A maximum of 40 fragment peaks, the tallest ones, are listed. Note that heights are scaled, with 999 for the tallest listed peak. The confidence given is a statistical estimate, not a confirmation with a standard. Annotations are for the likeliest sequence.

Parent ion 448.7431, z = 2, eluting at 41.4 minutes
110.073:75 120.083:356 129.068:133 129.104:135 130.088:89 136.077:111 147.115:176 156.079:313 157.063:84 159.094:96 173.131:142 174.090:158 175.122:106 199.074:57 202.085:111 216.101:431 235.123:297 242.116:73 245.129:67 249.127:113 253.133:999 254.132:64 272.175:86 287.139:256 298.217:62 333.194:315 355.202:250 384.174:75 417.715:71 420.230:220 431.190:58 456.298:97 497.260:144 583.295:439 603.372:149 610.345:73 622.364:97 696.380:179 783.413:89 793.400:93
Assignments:
y1: 156.079
y2: 253.133
y3: 384.174
y4: 497.260
y5: 610.345
b2: 216.101
b3: 287.139
y2-18: 235.123
b2-17: 199.074
AIL internal: 298.217
imm H: 110.073
Rank 1: TNAILMPH
ID confidence: 99%
Modified residues: none | Molecular formula: C39H65N11O11S | Bond coverage: 6 of 7 | Cleavage: one end was not made by the enzyme | Residues whose order the peaks leave open: T1-N2

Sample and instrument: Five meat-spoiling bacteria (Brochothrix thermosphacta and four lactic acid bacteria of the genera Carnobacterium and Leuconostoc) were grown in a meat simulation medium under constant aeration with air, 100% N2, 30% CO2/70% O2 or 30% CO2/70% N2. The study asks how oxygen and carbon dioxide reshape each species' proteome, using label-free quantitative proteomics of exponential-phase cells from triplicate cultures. Sample conditions: material: bacterial cells; medium: meat simulation medium; time: exponential growth phase. The digestion used trypsin. MS instrument: Q Exactive HF-X | fragmentation: HCD.